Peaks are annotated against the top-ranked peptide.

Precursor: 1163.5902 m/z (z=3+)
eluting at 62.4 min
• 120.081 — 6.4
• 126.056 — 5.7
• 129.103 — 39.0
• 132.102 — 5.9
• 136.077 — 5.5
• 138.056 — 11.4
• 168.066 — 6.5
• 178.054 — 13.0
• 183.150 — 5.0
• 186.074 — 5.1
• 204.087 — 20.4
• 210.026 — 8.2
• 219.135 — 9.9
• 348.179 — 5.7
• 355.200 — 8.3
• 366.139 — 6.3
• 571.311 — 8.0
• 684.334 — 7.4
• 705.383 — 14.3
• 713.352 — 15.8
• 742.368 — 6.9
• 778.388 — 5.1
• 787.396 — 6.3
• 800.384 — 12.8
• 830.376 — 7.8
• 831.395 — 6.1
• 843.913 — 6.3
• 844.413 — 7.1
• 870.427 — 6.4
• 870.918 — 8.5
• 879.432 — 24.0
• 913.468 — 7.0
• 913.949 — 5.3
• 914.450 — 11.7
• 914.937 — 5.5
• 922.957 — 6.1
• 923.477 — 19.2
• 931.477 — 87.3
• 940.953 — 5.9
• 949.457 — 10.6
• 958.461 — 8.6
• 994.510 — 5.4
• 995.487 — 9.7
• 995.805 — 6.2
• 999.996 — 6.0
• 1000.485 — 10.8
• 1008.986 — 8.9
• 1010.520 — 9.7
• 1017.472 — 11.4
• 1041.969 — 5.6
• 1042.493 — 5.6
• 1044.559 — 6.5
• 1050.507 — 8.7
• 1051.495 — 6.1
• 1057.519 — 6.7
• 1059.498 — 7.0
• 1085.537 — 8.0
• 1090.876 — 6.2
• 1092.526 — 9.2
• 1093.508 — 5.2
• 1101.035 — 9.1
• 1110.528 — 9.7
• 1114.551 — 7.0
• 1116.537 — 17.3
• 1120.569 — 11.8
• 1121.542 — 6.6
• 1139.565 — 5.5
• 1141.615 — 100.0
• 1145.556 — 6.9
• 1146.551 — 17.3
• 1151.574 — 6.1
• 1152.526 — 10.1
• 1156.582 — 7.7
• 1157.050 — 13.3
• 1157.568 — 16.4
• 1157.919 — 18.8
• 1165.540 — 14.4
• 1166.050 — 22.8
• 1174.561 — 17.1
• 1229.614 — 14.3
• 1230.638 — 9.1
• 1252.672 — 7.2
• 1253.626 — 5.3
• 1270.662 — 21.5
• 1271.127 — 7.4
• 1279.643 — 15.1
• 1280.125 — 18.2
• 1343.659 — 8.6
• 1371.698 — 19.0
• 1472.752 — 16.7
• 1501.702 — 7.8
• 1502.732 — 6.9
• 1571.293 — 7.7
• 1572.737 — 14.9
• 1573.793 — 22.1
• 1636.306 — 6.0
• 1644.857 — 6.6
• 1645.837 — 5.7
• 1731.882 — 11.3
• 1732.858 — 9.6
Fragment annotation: 132.10 (y1) | 219.14 (y2) | 348.18 (y3) | 705.38 (y6) | 931.48 (y8) | 1044.56 (y9) | 1141.62 (y10) | 571.31 (y10²⁺) | 1270.66 (y11) | 1371.70 (y12) | 1472.75 (y13) | 1573.79 (y14) | 787.40 (y14²⁺) | 1644.86 (y15) | 1731.88 (y16) | 994.51 (y19²⁺) | 684.33 (b8) | 831.40 (b9) | 1017.47 (b11) | 1116.54 (b12) | 1229.61 (b13) | 1343.66 (b14) | 1501.70 (b16) | 1572.74 (b17) | 843.91 (b18²⁺) | 879.43 (b19²⁺) | 922.96 (b20²⁺) | 958.46 (b21²⁺) | 1008.99 (b22²⁺) | 1059.50 (b23²⁺) | 1174.56 (b25²⁺) | 1279.64 (b27²⁺) | 1571.29 (b32²⁺) | 913.47 (y8-H2O) | 914.45 (y8-NH3) | 1253.63 (y11-NH3) | 1121.54 (y22-H2O²⁺) | 870.43 (b10-H2O) | 742.37 (b16-H2O²⁺) | 778.39 (b17-NH3²⁺) | 870.92 (b19-NH3²⁺) | 913.95 (b20-H2O²⁺) | 949.46 (b21-H2O²⁺) | 1000.00 (b22-H2O²⁺) | 1000.49 (b22-NH3²⁺) | 1050.51 (b23-H2O²⁺) | 1101.04 (b24-H2O²⁺) | 1165.54 (b25-H2O²⁺) | 1166.05 (b25-NH3²⁺) | 1271.13 (b27-NH3²⁺) | 1157.57 (prec-H2O³⁺) | 1157.92 (prec-NH3³⁺) | 355.20 (int. PEK) | 713.35 (int. PEKTQE) | 120.08 (immonium F) | 844.41 (b18²⁺ M+1)
Proposed sequence: GTKPAGGDFGEVLNSAANASATTTEPLPEKTQESL
Posterior probability: 99%
PTMs: none | Precursor mass error: +15.3 ppm | Cleavages seen: 22 of 34 | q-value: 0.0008 | Species: Homo sapiens | Neutral mass: 3487.749 Da | Peptide ends: one end was not made by the enzyme | Order not shown by the fragments: G1-D8, G10-E11, S15-A16, P28-E29, K30-Q32

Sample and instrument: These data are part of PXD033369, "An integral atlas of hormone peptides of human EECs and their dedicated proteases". The biological source of the sample is Homo sapiens. Digestion enzyme: trypsin. MS instrument: Orbitrap Exploris 480.